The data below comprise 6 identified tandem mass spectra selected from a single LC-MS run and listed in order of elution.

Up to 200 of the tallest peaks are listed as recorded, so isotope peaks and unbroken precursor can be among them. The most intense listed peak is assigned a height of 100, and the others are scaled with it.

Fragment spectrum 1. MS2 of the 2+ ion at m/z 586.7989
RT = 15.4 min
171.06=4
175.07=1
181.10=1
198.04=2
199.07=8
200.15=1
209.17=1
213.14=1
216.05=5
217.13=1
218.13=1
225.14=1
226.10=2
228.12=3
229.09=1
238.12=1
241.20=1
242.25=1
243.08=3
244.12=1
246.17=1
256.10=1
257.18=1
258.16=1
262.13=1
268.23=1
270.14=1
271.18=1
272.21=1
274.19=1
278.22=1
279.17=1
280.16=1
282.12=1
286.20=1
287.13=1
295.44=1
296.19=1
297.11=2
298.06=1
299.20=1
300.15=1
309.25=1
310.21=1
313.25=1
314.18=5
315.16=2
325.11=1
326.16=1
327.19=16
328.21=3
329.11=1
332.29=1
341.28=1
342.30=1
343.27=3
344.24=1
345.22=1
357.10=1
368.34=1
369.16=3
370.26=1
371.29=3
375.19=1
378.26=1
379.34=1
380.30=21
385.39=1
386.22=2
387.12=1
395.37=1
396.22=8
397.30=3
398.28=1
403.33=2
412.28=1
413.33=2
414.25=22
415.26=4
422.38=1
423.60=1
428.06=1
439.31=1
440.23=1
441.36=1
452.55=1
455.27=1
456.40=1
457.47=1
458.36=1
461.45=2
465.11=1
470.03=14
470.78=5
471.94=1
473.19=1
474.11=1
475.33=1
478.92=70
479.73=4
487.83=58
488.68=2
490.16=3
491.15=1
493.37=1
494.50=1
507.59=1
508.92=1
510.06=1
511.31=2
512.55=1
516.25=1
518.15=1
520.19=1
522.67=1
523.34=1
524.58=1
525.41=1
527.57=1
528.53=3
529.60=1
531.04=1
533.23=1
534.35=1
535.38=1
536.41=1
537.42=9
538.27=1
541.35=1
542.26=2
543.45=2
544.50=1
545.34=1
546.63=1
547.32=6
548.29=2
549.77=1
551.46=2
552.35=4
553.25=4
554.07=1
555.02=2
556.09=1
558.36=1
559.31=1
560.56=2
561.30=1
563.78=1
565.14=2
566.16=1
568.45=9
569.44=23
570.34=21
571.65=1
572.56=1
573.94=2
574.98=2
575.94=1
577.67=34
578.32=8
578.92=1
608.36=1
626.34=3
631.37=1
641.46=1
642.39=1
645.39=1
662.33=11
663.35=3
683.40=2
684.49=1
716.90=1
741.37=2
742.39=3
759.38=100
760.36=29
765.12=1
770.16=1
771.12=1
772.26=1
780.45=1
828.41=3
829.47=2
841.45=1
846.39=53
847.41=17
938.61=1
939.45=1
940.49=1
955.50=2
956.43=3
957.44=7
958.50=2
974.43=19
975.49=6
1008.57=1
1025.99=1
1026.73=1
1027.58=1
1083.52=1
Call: VVQSPN[Deamidated]GSANAK
Estimated confidence: 99%
Chemical formula: C48H81N15O19; Error: -0.1 ppm; Order not fixed by the main ion series: A9-N10, A11-K12
Fragment matches: y4+ 403.33 | y5+ 490.16 | y6+ 547.32 | y7+ 662.33 | y8+ 759.38 | y8++ 380.30 | y9+ 846.39 | y10+ 974.43 | y10++ 487.83 | y11++ 537.42 | b2+ 199.07 | b3+ 327.19 | b4+ 414.25 | b6+ 626.34 | b10+ 955.50 | y3-H2O+ 314.18 | y8-H2O+ 741.37 | y9-H2O+ 828.41 | y10-H2O+ 956.43 | y10-NH3+ 957.44 | y10-H2O++ 478.92 | b4-H2O+ 396.22 | a2+ 171.06 | parent-H2O++ 577.67 | b4+ isotope 415.26 | y5+ isotope 491.15 | y6+ isotope 548.29 | y7+ isotope 663.35 | y8+ isotope 760.36 | y9-H2O+ isotope 829.47 | y9+ isotope 847.41 | y10-NH3+ isotope 958.50 | y10+ isotope 975.49

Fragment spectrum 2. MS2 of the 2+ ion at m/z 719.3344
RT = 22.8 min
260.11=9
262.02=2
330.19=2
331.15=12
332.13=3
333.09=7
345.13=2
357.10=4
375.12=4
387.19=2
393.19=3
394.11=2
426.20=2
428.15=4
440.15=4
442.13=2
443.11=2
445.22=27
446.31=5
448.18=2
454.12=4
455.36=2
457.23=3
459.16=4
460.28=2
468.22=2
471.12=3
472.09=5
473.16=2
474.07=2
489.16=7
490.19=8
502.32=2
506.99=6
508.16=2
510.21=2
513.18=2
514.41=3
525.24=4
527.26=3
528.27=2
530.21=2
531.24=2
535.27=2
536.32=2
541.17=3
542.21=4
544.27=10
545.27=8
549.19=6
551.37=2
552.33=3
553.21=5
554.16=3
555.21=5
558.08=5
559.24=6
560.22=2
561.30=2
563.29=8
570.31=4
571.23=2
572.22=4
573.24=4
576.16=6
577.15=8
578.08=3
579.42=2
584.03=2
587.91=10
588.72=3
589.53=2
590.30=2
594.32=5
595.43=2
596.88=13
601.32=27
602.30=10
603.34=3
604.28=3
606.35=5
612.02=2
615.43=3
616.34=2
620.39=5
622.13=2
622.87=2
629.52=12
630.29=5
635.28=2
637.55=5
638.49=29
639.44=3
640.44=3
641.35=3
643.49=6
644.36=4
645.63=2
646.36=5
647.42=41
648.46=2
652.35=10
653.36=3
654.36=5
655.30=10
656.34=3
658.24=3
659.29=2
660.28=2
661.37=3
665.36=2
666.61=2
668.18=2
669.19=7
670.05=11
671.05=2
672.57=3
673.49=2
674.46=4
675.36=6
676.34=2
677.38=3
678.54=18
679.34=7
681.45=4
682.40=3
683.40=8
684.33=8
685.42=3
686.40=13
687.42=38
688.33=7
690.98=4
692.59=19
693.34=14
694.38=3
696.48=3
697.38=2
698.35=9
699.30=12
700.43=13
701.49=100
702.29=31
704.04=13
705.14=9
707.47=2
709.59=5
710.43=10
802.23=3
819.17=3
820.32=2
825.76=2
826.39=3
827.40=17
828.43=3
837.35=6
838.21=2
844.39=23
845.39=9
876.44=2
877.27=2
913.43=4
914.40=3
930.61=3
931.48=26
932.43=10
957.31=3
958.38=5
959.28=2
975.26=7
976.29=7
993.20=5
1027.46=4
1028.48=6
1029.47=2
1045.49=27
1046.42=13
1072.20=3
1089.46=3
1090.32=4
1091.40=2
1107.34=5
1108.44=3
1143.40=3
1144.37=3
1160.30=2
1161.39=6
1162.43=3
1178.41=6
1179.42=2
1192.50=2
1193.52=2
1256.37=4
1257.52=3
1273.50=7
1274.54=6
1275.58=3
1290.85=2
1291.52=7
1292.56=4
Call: GSTM[Oxidation]NSQN[Deamidated]GVNALK
Estimated confidence: 98%
Chemical formula: C56H96N18O24S; Error: -1.6 ppm; Order not fixed by the main ion series: G1-S2, Q7-N8
Fragment matches: y2+ 260.11 | y3+ 331.15 | y4+ 445.22 | y5+ 544.27 | y6+ 601.32 | y8+ 844.39 | y9+ 931.48 | y10+ 1045.49 | y11+ 1192.50 | y11++ 596.88 | y12++ 647.42 | b4+ 393.19 | b8+ 837.35 | b11+ 1107.34 | b12+ 1178.41 | b13+ 1291.52 | y7-H2O+ 698.35 | y7-NH3+ 699.30 | y8-NH3+ 827.40 | y9-H2O+ 913.43 | y10-H2O+ 1027.46 | y10-NH3+ 1028.48 | y11-H2O++ 587.91 | b4-H2O+ 375.12 | b5-H2O+ 489.16 | b5-NH3+ 490.19 | b6-H2O+ 576.16 | b6-NH3+ 577.15 | b9-NH3+ 877.27 | b10-NH3+ 976.29 | b11-NH3+ 1090.32 | b12-NH3+ 1161.39 | b13-H2O+ 1273.50 | parent-H2O++ 710.43 | y4+ isotope 446.31 | b6-NH3+ isotope 578.08 | y6+ isotope 602.30 | y8-NH3+ isotope 828.43 | b8+ isotope 838.21 | y8+ isotope 845.39 | y9+ isotope 932.43 | y10-NH3+ isotope 1029.47 | y10+ isotope 1046.42 | b11-NH3+ isotope 1091.40 | b11+ isotope 1108.44 | b12-NH3+ isotope 1162.43 | b12+ isotope 1179.42 | b13+ isotope 1292.56

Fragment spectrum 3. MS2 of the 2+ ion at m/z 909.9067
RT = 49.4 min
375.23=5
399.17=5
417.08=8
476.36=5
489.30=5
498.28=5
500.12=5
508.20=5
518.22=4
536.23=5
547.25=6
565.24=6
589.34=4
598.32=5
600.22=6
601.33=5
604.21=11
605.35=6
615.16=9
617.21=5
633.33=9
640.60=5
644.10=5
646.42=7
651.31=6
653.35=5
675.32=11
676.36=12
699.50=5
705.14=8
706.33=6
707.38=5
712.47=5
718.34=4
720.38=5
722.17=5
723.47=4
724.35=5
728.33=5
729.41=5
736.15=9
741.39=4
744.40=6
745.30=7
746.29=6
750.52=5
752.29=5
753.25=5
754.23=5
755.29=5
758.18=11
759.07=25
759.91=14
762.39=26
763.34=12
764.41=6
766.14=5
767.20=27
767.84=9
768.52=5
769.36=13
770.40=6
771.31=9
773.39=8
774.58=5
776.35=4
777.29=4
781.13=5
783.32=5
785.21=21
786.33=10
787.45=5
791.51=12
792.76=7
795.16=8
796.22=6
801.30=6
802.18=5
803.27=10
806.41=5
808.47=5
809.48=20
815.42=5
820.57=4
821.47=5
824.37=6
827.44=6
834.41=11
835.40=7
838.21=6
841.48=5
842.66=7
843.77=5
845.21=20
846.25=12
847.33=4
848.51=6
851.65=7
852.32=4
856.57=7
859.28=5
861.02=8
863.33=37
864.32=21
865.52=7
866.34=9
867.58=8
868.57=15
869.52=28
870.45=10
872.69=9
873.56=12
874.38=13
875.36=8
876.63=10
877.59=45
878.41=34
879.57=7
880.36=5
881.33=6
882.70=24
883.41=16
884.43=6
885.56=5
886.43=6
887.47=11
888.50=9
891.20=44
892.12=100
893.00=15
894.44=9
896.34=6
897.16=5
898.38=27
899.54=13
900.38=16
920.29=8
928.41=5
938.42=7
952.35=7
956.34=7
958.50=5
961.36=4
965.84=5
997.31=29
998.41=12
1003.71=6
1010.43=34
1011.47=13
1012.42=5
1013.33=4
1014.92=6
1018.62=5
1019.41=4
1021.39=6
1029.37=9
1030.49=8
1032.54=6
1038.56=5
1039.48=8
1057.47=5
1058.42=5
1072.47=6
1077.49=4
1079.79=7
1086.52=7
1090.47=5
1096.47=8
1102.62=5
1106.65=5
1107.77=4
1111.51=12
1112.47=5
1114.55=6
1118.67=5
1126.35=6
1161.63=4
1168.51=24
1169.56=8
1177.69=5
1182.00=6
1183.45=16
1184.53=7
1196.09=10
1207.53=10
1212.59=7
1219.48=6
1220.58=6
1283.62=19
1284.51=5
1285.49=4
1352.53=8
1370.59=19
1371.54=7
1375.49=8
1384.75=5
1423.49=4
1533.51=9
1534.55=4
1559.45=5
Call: EGVYSN[Deamidated]GTFTSADNDLK
Estimated confidence: 98%
Chemical formula: C77H115N19O32; Error: +1.8 ppm; Order not fixed by the main ion series: E1-V3, D15-K17
Fragment matches: y3+ 375.23 | y4+ 489.30 | y5+ 604.21 | y6+ 675.32 | y7+ 762.39 | y8+ 863.33 | y9+ 1010.43 | y10+ 1111.51 | y11+ 1168.51 | y12+ 1283.62 | y13+ 1370.59 | y14+ 1533.51 | b5+ 536.23 | b6+ 651.31 | b9+ 956.34 | b10+ 1057.47 | y7-NH3+ 745.30 | y13-H2O+ 1352.53 | b5-H2O+ 518.22 | a5+ 508.20 | b6-H2O+ or y12-H2O++ 633.33 | y5+ isotope 605.35 | y7+ isotope 763.34 | y8+ isotope 864.32 | y9+ isotope 1011.47 | y10+ isotope 1112.47 | y11+ isotope 1169.56 | y12+ isotope 1284.51 | y13+ isotope 1371.54 | y14+ isotope 1534.55

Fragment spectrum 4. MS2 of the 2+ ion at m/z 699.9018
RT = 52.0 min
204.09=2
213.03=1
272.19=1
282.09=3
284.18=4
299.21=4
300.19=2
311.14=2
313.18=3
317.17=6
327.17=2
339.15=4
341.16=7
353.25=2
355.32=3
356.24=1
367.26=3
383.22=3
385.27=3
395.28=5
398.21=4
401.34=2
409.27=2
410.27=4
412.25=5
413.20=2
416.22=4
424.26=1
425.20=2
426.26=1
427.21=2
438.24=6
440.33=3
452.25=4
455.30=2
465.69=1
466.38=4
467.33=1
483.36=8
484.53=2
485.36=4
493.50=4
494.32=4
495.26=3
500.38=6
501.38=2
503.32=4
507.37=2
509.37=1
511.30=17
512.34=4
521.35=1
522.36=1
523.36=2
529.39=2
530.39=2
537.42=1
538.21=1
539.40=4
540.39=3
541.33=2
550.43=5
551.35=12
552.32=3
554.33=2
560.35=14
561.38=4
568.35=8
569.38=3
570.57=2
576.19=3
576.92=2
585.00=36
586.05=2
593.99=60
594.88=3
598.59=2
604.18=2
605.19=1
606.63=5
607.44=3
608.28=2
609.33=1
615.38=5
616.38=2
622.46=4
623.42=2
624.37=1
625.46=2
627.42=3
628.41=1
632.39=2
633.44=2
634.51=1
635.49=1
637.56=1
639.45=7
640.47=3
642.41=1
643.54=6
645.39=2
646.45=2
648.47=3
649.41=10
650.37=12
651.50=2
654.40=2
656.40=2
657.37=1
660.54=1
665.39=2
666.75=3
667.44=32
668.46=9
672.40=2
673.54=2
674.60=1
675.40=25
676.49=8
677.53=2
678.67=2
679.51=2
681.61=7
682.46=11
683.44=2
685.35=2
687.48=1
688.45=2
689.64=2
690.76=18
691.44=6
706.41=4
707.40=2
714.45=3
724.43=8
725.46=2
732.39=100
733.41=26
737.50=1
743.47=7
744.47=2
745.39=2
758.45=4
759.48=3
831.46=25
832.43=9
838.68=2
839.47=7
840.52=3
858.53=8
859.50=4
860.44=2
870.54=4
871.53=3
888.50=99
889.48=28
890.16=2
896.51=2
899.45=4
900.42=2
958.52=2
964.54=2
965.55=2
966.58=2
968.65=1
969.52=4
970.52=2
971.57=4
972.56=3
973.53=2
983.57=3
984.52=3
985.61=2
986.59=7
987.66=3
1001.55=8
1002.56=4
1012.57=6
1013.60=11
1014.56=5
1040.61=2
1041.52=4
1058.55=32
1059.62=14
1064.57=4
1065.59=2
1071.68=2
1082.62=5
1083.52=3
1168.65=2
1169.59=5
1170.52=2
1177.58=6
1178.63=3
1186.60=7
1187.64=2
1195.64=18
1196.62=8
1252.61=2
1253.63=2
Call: LVQGLGVGN[Deamidated]GSVIGK
Estimated confidence: 99%
Chemical formula: C61H107N17O20; Error: +0.9 ppm; Order not fixed by the main ion series: L1-V2, S11-V12
Fragment matches: y2+ 204.09 | y3+ 317.17 | y5+ 503.32 | y6+ 560.35 | y7+ 675.40 | y8+ 732.39 | y9+ 831.46 | y10+ 888.50 | y11+ 1001.55 | y12+ 1058.55 | y13+ 1186.60 | y13++ 593.99 | b3+ 341.16 | b4+ 398.21 | b5+ 511.30 | b6+ 568.35 | b7+ 667.44 | b8+ 724.43 | b9+ 839.47 | b12+ 1082.62 | b13+ 1195.64 | b14+ 1252.61 | y3-H2O+ 299.21 | y5-H2O+ 485.36 | y11-NH3+ 984.52 | y12-H2O+ 1040.61 | y12-NH3+ 1041.52 | y13-NH3+ 1169.59 | y13-H2O++ 585.00 | b5-NH3+ 494.32 | b6-H2O+ 550.43 | b6-NH3+ 551.35 | b7-H2O+ 649.41 | b7-NH3+ 650.37 | b8-H2O+ 706.41 | b12-H2O+ 1064.57 | a3+ 313.18 | a5+ 483.36 | parent-H2O++ 690.76 | b5+ isotope 512.34 | b6-NH3+ isotope 552.32 | y6+ isotope 561.38 | b6+ isotope 569.38 | b7-NH3+ isotope 651.50 | b7+ isotope 668.46 | y7+ isotope 676.49 | b8+ isotope 725.46 | y8+ isotope 733.41 | y9+ isotope 832.43 | b9+ isotope 840.52 | y10+ isotope 889.48 | y11-NH3+ isotope 985.61 | y11+ isotope 1002.56 | y12+ isotope 1059.62 | b12+ isotope 1083.52 | y13-NH3+ isotope 1170.52 | y13+ isotope 1187.64 | b13+ isotope 1196.62 | b14+ isotope 1253.63

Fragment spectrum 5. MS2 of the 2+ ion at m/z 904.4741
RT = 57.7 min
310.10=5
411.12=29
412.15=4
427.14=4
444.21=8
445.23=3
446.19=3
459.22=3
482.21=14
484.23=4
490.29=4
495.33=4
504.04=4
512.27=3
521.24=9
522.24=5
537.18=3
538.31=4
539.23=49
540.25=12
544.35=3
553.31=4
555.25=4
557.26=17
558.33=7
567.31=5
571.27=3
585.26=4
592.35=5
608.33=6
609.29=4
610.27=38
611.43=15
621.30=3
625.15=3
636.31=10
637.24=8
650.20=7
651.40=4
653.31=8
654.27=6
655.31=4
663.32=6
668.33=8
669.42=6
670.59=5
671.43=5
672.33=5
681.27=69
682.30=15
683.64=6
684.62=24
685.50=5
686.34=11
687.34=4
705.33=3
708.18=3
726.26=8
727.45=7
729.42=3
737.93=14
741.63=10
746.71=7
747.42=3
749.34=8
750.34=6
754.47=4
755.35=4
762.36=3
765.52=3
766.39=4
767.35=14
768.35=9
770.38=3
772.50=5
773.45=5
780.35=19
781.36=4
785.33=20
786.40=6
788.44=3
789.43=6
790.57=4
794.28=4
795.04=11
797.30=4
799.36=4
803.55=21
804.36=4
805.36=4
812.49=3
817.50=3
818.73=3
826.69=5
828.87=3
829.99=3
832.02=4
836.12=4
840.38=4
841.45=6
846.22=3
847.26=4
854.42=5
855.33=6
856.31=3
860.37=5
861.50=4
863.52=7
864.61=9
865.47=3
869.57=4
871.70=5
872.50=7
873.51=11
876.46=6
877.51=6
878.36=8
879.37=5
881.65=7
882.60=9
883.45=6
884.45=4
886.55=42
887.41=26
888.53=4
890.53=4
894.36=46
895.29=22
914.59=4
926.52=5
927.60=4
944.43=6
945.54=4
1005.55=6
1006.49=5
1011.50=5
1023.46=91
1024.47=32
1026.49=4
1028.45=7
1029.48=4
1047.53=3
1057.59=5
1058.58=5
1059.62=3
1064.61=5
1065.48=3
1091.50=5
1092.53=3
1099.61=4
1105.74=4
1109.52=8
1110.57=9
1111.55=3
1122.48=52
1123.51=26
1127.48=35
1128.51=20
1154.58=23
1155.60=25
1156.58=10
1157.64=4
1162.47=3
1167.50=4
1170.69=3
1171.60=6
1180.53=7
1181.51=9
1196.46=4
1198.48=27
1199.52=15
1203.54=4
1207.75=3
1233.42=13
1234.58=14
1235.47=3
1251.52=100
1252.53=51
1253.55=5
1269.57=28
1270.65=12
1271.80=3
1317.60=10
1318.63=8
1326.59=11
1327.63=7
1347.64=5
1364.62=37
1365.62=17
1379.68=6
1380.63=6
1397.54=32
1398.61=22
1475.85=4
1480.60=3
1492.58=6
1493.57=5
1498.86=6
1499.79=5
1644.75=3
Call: TTLQIQ[Deamidated]VENVAAGATYK
Estimated confidence: 99%
Chemical formula: C79H130N20O28; Error: -1.5 ppm; Order not fixed by the main ion series: L3-Q4, Y16-K17
Fragment matches: y2+ 310.10 | y3+ 411.12 | y4+ 482.21 | y5+ 539.23 | y6+ 610.27 | y7+ 681.27 | y8+ 780.35 | y9+ 894.36 | y10+ 1023.46 | y11+ 1122.48 | y12+ 1251.52 | y13+ 1364.62 | y15++ 803.55 | b4+ 444.21 | b5+ 557.26 | b6+ 686.34 | b7+ 785.33 | b9+ 1028.45 | b10+ 1127.48 | b11+ 1198.48 | b12+ 1269.57 | b13+ 1326.59 | b14+ 1397.54 | y5-H2O+ 521.24 | y8-H2O+ 762.36 | y12-NH3+ 1234.58 | y14-H2O++ 737.93 | b4-NH3+ 427.14 | b6-H2O+ 668.33 | b7-H2O+ 767.35 | b10-H2O+ 1109.52 | b10-NH3+ 1110.57 | b11-H2O+ 1180.53 | b11-NH3+ 1181.51 | b14-H2O+ 1379.68 | b16-NH3+ 1644.75 | y3+ isotope 412.15 | b4+ isotope 445.23 | b5+ isotope 558.33 | y6+ isotope 611.43 | y7+ isotope 682.30 | b6+ isotope 687.34 | y8+ isotope 781.36 | b7+ isotope 786.40 | y10+ isotope 1024.47 | b9+ isotope 1029.48 | b10-NH3+ isotope 1111.55 | y11+ isotope 1123.51 | b10+ isotope 1128.51 | b11+ isotope 1199.52 | y12-NH3+ isotope 1235.47 | y12+ isotope 1252.53 | b12+ isotope 1270.65 | b13+ isotope 1327.63 | y13+ isotope 1365.62 | b14+ isotope 1398.61

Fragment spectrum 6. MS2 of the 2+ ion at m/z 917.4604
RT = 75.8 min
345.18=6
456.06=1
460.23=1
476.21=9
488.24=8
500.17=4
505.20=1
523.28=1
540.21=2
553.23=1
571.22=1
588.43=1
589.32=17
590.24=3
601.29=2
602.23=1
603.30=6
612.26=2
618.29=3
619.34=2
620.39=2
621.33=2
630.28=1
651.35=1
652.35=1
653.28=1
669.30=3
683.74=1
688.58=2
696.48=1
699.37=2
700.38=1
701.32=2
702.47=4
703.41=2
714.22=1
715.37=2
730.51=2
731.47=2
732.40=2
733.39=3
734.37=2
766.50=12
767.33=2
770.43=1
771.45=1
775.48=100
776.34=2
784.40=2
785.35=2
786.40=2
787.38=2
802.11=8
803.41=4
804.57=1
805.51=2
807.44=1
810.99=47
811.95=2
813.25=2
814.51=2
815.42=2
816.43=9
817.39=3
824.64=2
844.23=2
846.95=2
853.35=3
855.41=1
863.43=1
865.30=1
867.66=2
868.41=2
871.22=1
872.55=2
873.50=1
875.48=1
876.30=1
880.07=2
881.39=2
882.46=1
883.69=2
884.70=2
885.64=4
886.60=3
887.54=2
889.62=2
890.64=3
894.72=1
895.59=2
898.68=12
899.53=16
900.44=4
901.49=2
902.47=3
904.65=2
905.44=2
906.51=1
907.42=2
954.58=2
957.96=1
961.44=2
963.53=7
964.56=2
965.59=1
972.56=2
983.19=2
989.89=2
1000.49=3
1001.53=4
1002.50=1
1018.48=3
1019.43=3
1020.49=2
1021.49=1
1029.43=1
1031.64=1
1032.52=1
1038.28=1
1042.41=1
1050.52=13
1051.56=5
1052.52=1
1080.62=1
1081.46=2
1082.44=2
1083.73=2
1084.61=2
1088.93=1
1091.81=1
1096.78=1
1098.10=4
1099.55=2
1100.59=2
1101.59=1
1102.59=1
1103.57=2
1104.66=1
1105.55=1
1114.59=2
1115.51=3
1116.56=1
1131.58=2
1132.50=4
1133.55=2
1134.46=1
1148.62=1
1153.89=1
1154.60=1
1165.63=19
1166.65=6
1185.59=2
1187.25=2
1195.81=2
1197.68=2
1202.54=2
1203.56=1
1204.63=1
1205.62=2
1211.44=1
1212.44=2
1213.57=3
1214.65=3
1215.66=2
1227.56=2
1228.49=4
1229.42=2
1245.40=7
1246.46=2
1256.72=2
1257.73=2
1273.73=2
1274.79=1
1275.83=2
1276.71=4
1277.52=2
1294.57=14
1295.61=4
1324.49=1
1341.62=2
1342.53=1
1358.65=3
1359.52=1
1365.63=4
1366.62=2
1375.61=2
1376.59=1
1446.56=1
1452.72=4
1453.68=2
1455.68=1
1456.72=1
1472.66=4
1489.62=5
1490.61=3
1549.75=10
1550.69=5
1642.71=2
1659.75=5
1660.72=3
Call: VNAPSAQ[Deamidated]DSFNILMGIR
Estimated confidence: 99%
Chemical formula: C79H128N22O26S; Error: -1.5 ppm; Order not fixed by the main ion series: V1-N2, G15-I16
Fragment matches: y3+ 345.18 | y4+ 476.21 | y5+ 589.32 | y6+ 702.47 | y7+ 816.43 | y8+ 963.53 | y9+ 1050.52 | y10+ 1165.63 | y11+ 1294.57 | y12+ 1365.63 | y13+ 1452.72 | y14+ 1549.75 | y14++ 775.48 | y15++ 810.99 | b7+ 669.30 | b10+ 1018.48 | b11+ 1132.50 | b13+ 1358.65 | b14+ 1489.62 | b16+ 1659.75 | y14-H2O++ 766.50 | b9-H2O+ 853.35 | b11-NH3+ 1115.51 | b12-H2O+ 1227.56 | b12-NH3+ 1228.49 | b14-NH3+ 1472.66 | y5+ isotope 590.24 | y6+ isotope 703.41 | y7+ isotope 817.39 | y8+ isotope 964.56 | y9+ isotope 1051.56 | b11-NH3+ isotope 1116.56 | b11+ isotope 1133.55 | y10+ isotope 1166.65 | b12-NH3+ isotope 1229.42 | y11+ isotope 1295.61 | b13+ isotope 1359.52 | y12+ isotope 1366.62 | y13+ isotope 1453.68 | b14+ isotope 1490.61 | y14+ isotope 1550.69 | b16+ isotope 1660.72

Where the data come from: The proteins underwent trypsin digestion. Precursors were fragmented using CID; instrument: LTQ Orbitrap Velos. MS2 resolution: low (0.5 m/z tolerance).